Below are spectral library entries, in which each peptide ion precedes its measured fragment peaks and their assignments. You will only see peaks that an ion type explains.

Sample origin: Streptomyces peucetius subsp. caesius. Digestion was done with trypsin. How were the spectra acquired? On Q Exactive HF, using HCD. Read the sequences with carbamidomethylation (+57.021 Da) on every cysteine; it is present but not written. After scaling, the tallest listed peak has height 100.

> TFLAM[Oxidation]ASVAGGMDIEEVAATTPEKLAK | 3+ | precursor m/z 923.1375
201.123	22	y2-17
219.080	31	internal AM[Oxidation]
221.129	95	a2
227.102	22	internal PE
229.118	14	internal DI
242.148	14	internal VAA
242.186	20	internal KL
249.124	100	b2
258.147	14	internal EK
290.116	16	internal AM[Oxidation]A
355.198	25	internal PEK
361.117	17	internal GGMD
362.208	43	b3
459.326	13	y4
685.425	67	y6
786.471	28	y7
887.526	41	y8
930.464	19	y18^2
958.560	54	y9
965.989	18	y19^2
966.486	25	y19^2 iso1
1022.499	15	b11
1029.595	82	y10
1128.660	27	y11
1257.702	25	y12
1386.744	33	y13
1499.814	18	y14
1930.947	14	y19
Match probability: 0.99